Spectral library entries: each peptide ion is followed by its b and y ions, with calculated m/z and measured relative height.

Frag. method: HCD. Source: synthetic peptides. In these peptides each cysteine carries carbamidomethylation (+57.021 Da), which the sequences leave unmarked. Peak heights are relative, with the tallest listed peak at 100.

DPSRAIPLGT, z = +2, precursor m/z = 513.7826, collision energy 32
> 120.07 = 21 (y(1))
> 177.09 = 19 (y(2))
> 213.09 = 3 (b(2))
> 264.13 = 2 (b(5)++)
> 290.17 = 2 (y(3))
> 300.12 = 1 (b(3))
> 320.67 = 9 (b(6)++)
> 369.20 = 45 (b(7)++)
> 387.22 = 40 (y(4))
> 425.74 = 3 (b(8)++)
> 454.25 = 3 (b(9)++)
> 456.22 = 2 (b(4))
> 527.26 = 19 (b(5))
> 640.34 = 100 (b(6))
> 737.39 = 2 (b(7))
> 814.48 = 3 (y(8))
> 850.48 = 46 (b(8))
> 907.50 = 17 (b(9))

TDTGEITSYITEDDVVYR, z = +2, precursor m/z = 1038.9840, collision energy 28
> 175.12 = 11 (y(1))
> 217.08 = 10 (b(2))
> 318.13 = 8 (b(3))
> 338.18 = 22 (y(2))
> 375.15 = 6 (b(4))
> 437.25 = 20 (y(3))
> 504.19 = 59 (b(5))
> 536.32 = 13 (y(4))
> 617.28 = 41 (b(6))
> 651.35 = 15 (y(5))
> 718.33 = 20 (b(7))
> 766.37 = 22 (y(6))
> 805.36 = 8 (b(8))
> 880.42 = 1 (y(15)++)
> 895.42 = 28 (y(7))
> 930.95 = 4 (y(16)++)
> 968.42 = 15 (b(9))
> 996.46 = 100 (y(8))
> 1081.50 = 10 (b(10))
> 1109.55 = 80 (y(9))
> 1182.55 = 1 (b(11))
> 1272.61 = 48 (y(10))
> 1311.60 = 1 (b(12))
> 1359.64 = 57 (y(11))
> 1460.69 = 73 (y(12))
> 1573.77 = 16 (y(13))
> 1640.72 = 1 (b(15))
> 1759.84 = 1 (y(15))

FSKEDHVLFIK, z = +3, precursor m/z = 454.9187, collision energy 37
> 147.11 = 100 (y(1))
> 235.11 = 19 (b(2))
> 260.20 = 52 (y(2))
> 372.67 = 55 (b(6)++)
> 378.74 = 7 (y(6)++)
> 407.27 = 31 (y(3))
> 422.20 = 32 (b(7)++)
> 436.26 = 2 (y(7)++)
> 478.75 = 16 (b(8)++)
> 492.25 = 6 (b(4))
> 500.78 = 2 (y(8)++)
> 520.35 = 42 (y(4))
> 564.82 = 6 (y(9)++)
> 607.27 = 10 (b(5))
> 608.34 = 6 (y(10)++)
> 619.42 = 19 (y(5))
> 744.33 = 66 (b(6))
> 756.48 = 6 (y(6))
> 843.40 = 17 (b(7))
> 871.50 = 9 (y(7))
> 956.48 = 34 (b(8))
> 1000.55 = 14 (y(8))
> 1103.55 = 3 (b(9))

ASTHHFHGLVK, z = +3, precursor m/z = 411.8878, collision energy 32
> 147.11 = 98 (y(1))
> 159.08 = 34 (b(2))
> 246.18 = 41 (y(2))
> 277.18 = 21 (y(5)++)
> 397.18 = 20 (b(4))
> 416.29 = 87 (y(4))
> 419.24 = 52 (y(7)++)
> 438.20 = 70 (b(8)++)
> 487.77 = 100 (y(8)++)
> 494.74 = 60 (b(9)++)
> 538.29 = 65 (y(9)++)
> 544.28 = 29 (b(10)++)
> 553.35 = 40 (y(5))
> 581.81 = 88 (y(10)++)
> 681.31 = 24 (b(6))
> 700.41 = 32 (y(6))
> 837.47 = 60 (y(7))

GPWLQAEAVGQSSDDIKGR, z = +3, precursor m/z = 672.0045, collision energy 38
> 155.08 = 94 (b(2))
> 175.12 = 37 (y(1))
> 232.14 = 25 (y(2))
> 237.16 = 8 (y(4)++)
> 341.16 = 75 (b(3))
> 360.24 = 23 (y(3))
> 439.22 = 12 (y(8)++)
> 454.24 = 20 (b(4))
> 473.32 = 47 (y(4))
> 531.76 = 13 (y(10)++)
> 581.30 = 6 (y(11)++)
> 588.35 = 33 (y(5))
> 653.34 = 8 (b(6))
> 681.34 = 6 (y(13)++)
> 703.37 = 17 (y(6))
> 790.41 = 32 (y(7))
> 853.42 = 8 (b(8))
> 877.44 = 73 (y(8))
> 1005.50 = 14 (y(9))
> 1062.52 = 100 (y(10))
> 1161.59 = 25 (y(11))
> 1232.62 = 15 (y(12))
> 1361.67 = 11 (y(13))

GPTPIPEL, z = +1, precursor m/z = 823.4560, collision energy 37
> 132.10 = 1 (y(1))
> 155.08 = 22 (b(2))
> 256.13 = 24 (b(3))
> 261.14 = 9 (y(2))
> 353.18 = 10 (b(4))
> 358.20 = 100 (y(3))
> 466.27 = 6 (b(5))
> 471.28 = 2 (y(4))
> 568.33 = 1 (y(5))
> 692.36 = 1 (b(7))

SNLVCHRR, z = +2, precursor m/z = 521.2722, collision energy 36
> 175.12 = 98 (y(1))
> 202.08 = 100 (b(2))
> 315.17 = 59 (b(3))
> 420.73 = 7 (y(6)++)
> 628.31 = 17 (y(4))
> 867.43 = 9 (b(7))

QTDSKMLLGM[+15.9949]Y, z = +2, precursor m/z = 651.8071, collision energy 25
> 182.08 = 62 (y(1))
> 230.11 = 26 (b(2))
> 329.12 = 59 (y(2))
> 345.14 = 9 (b(3))
> 386.14 = 100 (y(3))
> 432.17 = 3 (b(4))
> 479.74 = 5 (y(8)++)
> 487.75 = 5 (b(9)++)
> 499.22 = 56 (y(4))
> 560.27 = 7 (b(5))
> 561.27 = 36 (b(10)++)
> 587.78 = 2 (y(10)++)
> 612.31 = 19 (y(5))
> 691.31 = 8 (b(6))
> 743.35 = 16 (y(6))
> 804.39 = 22 (b(7))
> 871.44 = 16 (y(7))
> 917.48 = 35 (b(8))
> 958.47 = 45 (y(8))
> 974.50 = 16 (b(9))
> 1073.50 = 62 (y(9))
> 1121.53 = 11 (b(10))
> 1174.55 = 16 (y(10))

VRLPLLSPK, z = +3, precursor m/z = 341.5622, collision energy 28
> 147.11 = 17 (y(1))
> 166.10 = 1 (y(3)++)
> 185.13 = 5 (b(3)++)
> 222.64 = 2 (y(4)++)
> 233.66 = 7 (b(4)++)
> 244.17 = 59 (y(2))
> 256.18 = 24 (b(2))
> 327.71 = 1 (y(6)++)
> 331.20 = 34 (y(3))
> 369.26 = 100 (b(3))
> 444.28 = 22 (y(4))
> 462.31 = 3 (y(8)++)
> 466.31 = 4 (b(4))
> 557.37 = 6 (y(5))
> 579.40 = 37 (b(5))
> 692.48 = 2 (b(6))

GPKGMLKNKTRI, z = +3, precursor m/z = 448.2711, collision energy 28
> 155.08 = 27 (b(2))
> 316.20 = 30 (y(5)++)
> 389.25 = 41 (y(3))
> 517.35 = 52 (y(4))
> 530.82 = 100 (y(9)++)
> 584.32 = 71 (b(6))
> 594.87 = 92 (y(10)++)
> 631.39 = 89 (y(5))
> 712.42 = 22 (b(7))
> 759.48 = 24 (y(6))

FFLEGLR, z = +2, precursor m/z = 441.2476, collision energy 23
> 175.12 = 2 (y(1))
> 288.20 = 1 (y(2))
> 294.18 = 4 (y(5)++)
> 295.14 = 39 (b(2))
> 345.22 = 12 (y(3))
> 367.71 = 4 (y(6)++)
> 408.23 = 4 (b(3))
> 474.27 = 27 (y(4))
> 537.27 = 1 (b(4))
> 587.35 = 100 (y(5))
> 734.42 = 16 (y(6))

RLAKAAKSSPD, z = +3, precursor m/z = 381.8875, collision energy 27
> 134.04 = 11 (y(1))
> 231.10 = 88 (y(2))
> 235.17 = 3 (b(4)++)
> 270.19 = 12 (b(2))
> 270.68 = 38 (b(5)++)
> 306.20 = 7 (b(6)++)
> 318.13 = 6 (y(3))
> 338.17 = 5 (y(7)++)
> 341.23 = 60 (b(3))
> 370.25 = 21 (b(7)++)
> 402.22 = 3 (y(8)++)
> 413.77 = 16 (b(8)++)
> 457.28 = 100 (b(9)++)
> 469.32 = 50 (b(4))
> 533.26 = 17 (y(5))
> 540.36 = 5 (b(5))
> 604.29 = 36 (y(6))
> 611.40 = 11 (b(6))
> 675.33 = 33 (y(7))